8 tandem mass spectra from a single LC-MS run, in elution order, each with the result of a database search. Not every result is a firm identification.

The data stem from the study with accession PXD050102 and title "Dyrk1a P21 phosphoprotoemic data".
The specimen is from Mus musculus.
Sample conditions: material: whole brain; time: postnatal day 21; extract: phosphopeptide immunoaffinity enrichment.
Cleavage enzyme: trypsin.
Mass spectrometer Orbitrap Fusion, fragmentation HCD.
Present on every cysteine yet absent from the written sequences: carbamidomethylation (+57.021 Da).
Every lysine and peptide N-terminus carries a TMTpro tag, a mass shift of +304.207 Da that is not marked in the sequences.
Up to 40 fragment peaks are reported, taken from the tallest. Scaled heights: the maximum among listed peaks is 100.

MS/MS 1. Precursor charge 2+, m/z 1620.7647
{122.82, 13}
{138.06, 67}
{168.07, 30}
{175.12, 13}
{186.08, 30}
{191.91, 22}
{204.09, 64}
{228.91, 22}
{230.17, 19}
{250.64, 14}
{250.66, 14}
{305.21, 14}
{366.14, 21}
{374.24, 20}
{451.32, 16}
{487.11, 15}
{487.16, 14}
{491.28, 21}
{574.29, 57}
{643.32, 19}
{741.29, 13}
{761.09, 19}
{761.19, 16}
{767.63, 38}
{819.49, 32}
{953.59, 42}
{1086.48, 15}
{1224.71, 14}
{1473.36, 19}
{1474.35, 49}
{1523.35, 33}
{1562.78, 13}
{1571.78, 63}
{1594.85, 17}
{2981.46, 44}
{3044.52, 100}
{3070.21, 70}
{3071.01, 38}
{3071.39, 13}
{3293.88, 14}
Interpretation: SKEPSSPGTDDVFTPGSSDS(ph)PSSQR
Assignment confidence: 90%
Stretches of unproven order: S1-E3, P4-S6, P7-D10, D11-D19, P21-Q24
Peaks accounted for: 175.12 is y1, 574.29 is y5, 741.29 is y6, 953.59 is b3, 1224.71 is b6, 1594.85 is b10, 643.32 is y6-H3PO4, 1086.48 is y11-H3PO4, 1571.78 is parent-H3PO4^2, 305.21 is whole tag

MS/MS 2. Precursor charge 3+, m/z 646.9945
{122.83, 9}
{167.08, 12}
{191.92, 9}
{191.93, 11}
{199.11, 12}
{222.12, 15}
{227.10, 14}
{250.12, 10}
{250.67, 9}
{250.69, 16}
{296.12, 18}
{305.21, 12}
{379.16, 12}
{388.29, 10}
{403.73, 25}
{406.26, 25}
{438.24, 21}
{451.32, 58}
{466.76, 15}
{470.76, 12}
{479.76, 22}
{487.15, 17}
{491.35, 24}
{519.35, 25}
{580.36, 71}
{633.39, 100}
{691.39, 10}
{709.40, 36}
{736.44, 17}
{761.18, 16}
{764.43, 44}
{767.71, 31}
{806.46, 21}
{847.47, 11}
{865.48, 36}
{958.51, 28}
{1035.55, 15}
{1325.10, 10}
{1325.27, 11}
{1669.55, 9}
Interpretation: TLNMTTS(ph)PEEK
Assignment confidence: 98%
Stretches of unproven order: T6-S7
Peaks accounted for: 451.32 is y1, 580.36 is y2, 709.40 is y3, 806.46 is y4, 403.73 is y4^2, 406.26 is b1, 519.35 is b2, 633.39 is b3, 764.43 is b4, 865.48 is b5, 691.39 is y3-H2O, 438.24 is y5-H3PO4^2, 847.47 is b5-H2O, 1035.55 is b7-H3PO4, 491.35 is a2, 736.44 is a4, 199.11 is int PE-CO, 227.10 is int PE, 305.21 is whole tag

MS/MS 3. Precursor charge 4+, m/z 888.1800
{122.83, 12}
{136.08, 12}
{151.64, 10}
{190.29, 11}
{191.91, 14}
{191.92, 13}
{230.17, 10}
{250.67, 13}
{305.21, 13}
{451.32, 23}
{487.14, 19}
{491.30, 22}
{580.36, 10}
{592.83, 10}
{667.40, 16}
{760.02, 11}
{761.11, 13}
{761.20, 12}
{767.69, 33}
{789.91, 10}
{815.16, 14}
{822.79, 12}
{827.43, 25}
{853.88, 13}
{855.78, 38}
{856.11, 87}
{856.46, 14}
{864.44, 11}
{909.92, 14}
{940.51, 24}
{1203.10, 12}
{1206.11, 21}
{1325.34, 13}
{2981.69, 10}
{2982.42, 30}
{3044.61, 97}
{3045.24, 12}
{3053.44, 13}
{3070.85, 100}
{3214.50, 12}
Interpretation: RPVS(ph)VS(ph)PSSSQEISENQYAVICSEK
Assignment confidence: 20%
Also possible: RPVSVS(ph)PSS(ph)SQEISENQYAVICSEK (prob. 15%); RPVSVS(ph)PSSS(ph)QEISENQYAVICSEK (prob. 15%); RPVSVS(ph)PS(ph)SSQEISENQYAVICSEK (prob. 15%)
Peaks accounted for under the best match: 451.32 is y1, 580.36 is y2, 667.40 is y3, 827.43 is y4, 940.51 is y5, 909.92 is b13^2, 136.08 is immonium Y, 305.21 is whole tag

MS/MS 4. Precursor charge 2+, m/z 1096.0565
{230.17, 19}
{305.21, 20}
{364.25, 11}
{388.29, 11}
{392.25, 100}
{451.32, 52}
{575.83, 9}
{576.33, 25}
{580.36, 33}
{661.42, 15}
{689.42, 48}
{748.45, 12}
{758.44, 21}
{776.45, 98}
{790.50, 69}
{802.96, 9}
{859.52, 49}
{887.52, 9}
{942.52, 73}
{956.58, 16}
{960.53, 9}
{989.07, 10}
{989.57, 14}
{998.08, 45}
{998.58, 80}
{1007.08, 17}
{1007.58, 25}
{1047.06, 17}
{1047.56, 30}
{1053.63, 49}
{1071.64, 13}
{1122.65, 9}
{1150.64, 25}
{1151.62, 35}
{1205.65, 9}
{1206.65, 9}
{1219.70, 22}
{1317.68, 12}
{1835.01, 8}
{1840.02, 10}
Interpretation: SPSLSPS(ph)PPS(ph)PIEK
Assignment confidence: 99%
Stretches of unproven order: P2-S3, P6-S10, P11-I12
Peaks accounted for: 451.32 is y1, 580.36 is y2, 790.50 is y4, 392.25 is b1, 576.33 is b3, 689.42 is b4, 776.45 is b5, 859.52 is y5-H3PO4, 956.58 is y6-H3PO4, 1053.63 is y7-H3PO4, 1317.68 is y9-H3PO4, 758.44 is b5-H2O, 942.52 is b7-H3PO4, 364.25 is a1, 661.42 is a4, 748.45 is a5, 1047.06 is parent-H3PO4^2, 305.21 is whole tag, 1047.56 is parent-H3PO4^2+i

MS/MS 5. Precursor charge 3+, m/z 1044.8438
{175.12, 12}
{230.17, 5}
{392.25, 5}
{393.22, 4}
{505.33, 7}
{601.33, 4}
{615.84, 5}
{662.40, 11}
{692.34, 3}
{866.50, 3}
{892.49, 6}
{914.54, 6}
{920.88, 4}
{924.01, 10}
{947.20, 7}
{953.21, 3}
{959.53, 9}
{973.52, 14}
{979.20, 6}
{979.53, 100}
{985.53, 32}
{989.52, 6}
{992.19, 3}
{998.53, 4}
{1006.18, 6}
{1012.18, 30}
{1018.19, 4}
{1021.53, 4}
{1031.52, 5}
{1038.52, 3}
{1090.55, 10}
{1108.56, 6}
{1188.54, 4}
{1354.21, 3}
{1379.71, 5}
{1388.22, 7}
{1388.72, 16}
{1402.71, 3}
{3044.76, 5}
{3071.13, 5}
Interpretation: SLPELDRDKS(ph)DS(ph)ETEGLVFAR
Assignment confidence: 99%
Stretches of unproven order: P3-D6, R7-D8, K9-D11, T14-E15, G16-V18, F19-A20
Peaks accounted for: 175.12 is y1, 393.22 is y3, 662.40 is y6, 892.49 is y8, 1021.53 is y9, 1188.54 is y10, 392.25 is b1, 505.33 is b2, 959.53 is b6, 615.84 is b8^2, 1090.55 is y10-H3PO4, 866.50 is b10-H3PO4^2, 924.01 is b11-H3PO4^2, 1012.18 is parent-H3PO4^3

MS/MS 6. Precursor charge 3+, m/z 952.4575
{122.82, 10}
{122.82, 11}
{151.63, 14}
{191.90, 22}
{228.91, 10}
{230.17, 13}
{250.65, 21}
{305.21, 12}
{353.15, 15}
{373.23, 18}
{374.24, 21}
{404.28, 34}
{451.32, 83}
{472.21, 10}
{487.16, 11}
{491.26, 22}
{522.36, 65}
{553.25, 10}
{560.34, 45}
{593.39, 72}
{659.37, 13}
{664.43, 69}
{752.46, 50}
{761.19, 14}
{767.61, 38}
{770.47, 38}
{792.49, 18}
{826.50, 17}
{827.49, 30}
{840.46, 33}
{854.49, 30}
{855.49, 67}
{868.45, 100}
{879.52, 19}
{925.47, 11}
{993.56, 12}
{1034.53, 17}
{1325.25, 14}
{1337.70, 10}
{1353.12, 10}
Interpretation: VSS(ph)PLPS(ph)PSAMSDAANSQAAAK
Assignment confidence: 80%
Also possible: VS(ph)SPLPS(ph)PSAMSDAANSQAAAK (prob. 10%)
Peaks accounted for under the best match: 451.32 is y1, 522.36 is y2, 593.39 is y3, 664.43 is y4, 792.49 is y5, 879.52 is y6, 993.56 is y7, 1337.70 is y11, 404.28 is b1, 868.45 is b5, 560.34 is b3-H3PO4, 770.47 is b5-H3PO4, 1034.53 is b7-H3PO4, 840.46 is a5, 305.21 is whole tag

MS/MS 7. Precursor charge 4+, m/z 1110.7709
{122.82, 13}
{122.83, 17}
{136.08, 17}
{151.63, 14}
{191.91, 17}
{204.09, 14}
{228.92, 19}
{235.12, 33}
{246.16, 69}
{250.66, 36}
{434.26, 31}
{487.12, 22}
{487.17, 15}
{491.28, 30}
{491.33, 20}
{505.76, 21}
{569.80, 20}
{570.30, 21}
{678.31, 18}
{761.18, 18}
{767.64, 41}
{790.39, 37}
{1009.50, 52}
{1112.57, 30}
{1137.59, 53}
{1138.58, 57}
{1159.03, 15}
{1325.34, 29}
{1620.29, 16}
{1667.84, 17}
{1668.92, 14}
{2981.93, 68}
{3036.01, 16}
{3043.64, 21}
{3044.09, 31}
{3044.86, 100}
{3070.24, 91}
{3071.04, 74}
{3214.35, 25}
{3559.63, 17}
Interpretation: none found

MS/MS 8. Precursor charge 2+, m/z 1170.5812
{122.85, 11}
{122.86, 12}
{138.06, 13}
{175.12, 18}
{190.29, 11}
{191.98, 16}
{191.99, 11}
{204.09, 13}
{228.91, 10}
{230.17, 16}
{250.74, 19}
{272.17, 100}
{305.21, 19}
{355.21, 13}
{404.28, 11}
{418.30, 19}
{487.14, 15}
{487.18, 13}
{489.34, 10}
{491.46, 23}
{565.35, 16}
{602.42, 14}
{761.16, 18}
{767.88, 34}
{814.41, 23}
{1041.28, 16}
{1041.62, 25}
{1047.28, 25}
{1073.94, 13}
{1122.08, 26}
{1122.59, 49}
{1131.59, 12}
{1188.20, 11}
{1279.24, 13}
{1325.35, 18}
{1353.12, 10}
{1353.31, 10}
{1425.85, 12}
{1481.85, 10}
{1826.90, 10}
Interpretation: IALNLEGCALS(ph)PTSQEPR
Assignment confidence: 90%
Stretches of unproven order: N4-S11, P12-E16
Peaks accounted for: 175.12 is y1, 272.17 is y2, 814.41 is y7, 418.30 is b1, 489.34 is b2, 602.42 is b3, 305.21 is whole tag